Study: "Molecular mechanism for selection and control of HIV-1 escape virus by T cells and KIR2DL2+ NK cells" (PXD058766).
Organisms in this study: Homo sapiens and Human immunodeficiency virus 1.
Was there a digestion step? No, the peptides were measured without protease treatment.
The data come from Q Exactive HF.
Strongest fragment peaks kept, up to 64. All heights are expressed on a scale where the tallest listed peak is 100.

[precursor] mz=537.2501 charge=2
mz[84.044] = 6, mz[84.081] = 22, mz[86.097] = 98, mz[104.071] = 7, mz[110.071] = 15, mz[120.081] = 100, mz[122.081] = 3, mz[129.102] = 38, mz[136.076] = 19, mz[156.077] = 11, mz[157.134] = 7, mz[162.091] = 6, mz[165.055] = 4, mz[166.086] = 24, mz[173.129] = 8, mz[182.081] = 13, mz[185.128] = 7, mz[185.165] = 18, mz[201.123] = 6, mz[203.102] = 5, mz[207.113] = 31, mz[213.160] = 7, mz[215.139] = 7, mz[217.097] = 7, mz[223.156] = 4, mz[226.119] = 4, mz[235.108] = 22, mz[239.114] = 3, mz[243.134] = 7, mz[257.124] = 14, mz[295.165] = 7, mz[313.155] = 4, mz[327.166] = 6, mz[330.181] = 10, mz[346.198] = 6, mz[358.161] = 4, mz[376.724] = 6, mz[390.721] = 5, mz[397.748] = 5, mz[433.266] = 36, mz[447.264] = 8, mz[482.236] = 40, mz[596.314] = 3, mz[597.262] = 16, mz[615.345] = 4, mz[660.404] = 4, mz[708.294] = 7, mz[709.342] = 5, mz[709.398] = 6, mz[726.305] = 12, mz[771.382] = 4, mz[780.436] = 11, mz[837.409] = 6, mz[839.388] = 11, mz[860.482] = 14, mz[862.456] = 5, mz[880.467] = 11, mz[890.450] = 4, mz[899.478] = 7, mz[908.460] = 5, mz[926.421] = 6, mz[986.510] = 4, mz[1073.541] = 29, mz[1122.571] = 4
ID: FSLEDPQTH
Est. probability: 99%
Mods: none
Calculated mass: 1072.4825 Da
Precursor error: +2.9 ppm
Bond coverage: 7 of 8
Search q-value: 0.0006
Order not fixed by the main ion series: P6-Q7
Marked peaks: immonium E-H2O (84.044), immonium L/I (86.097), immonium H (110.071), immonium F (120.081), y1+ (156.077), internal-SL-CO (173.129), internal-SL (201.123), a2+ (207.113), internal-LE-CO (215.139), b2-H2O+ (217.097), internal-PQ (226.119), b2+ (235.108), y2-H2O+ (239.114), internal-LE (243.134), y2+ (257.124), internal-PQT (327.166), b3-H2O+ (330.181), internal-LED (358.161), y4+ (482.236), y5+ (597.262), y6-H2O+ (708.294), y6+ (726.305), y7+ (839.388), y8+ (926.421)
Further peaks fit a co-eluting peptide: SSKKWGSFF [z=2] - y1+ (166.086), y2+ (313.155), y6+ (771.382), y7+ (899.478), b8+ (908.460), y8+ (986.510)